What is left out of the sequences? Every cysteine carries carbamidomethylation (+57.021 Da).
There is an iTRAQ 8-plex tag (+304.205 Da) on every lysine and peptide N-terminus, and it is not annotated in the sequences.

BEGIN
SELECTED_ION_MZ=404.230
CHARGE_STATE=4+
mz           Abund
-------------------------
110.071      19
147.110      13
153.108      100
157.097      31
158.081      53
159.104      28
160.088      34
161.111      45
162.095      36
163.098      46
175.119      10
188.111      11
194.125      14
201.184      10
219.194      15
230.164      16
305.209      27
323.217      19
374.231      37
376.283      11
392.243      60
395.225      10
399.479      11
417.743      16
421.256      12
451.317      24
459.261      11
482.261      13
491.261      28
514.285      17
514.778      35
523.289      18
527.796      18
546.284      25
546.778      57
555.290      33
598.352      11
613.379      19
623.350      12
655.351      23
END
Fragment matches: 451.317 (y1 +K), 598.352 (y2 +M[+15.9949]), 417.743 (y4^2+ +HV), 491.261 (y5^2+ +M[+15.9949]), 555.290 (y6^2+ +Q), 392.243 (b1 +S), 459.261 (y5-CH4SO^2+), 523.289 (y6-CH4SO^2+), 546.778 (y6-NH3^2+), 110.071 (imm H)
Proposed sequence: SIQM[+15.9949]HVM[+15.9949]K
Match confidence: confident, 99%
Modifications: oxidation on M4 and oxidation on M7
Formula: C55[13C]14H120N18[15N]2O19S2
Monoisotopic mass: 1612.8890 Da
Intensity explained: 27%
Source protein: CS domain-containing protein (PHATRDRAFT_42757, B7FPF4)
Location: 76-83
Organism: Phaeodactylum tricornutum
Order taken from the database: H5-V6

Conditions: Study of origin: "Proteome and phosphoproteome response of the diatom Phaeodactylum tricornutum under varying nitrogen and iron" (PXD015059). Material from Phaeodactylum tricornutum was analysed. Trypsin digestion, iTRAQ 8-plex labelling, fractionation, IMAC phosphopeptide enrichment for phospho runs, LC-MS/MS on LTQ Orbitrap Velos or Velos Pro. Conditions of this sample: material: cells. The protease here was trypsin. The data come from LTQ Orbitrap Velos.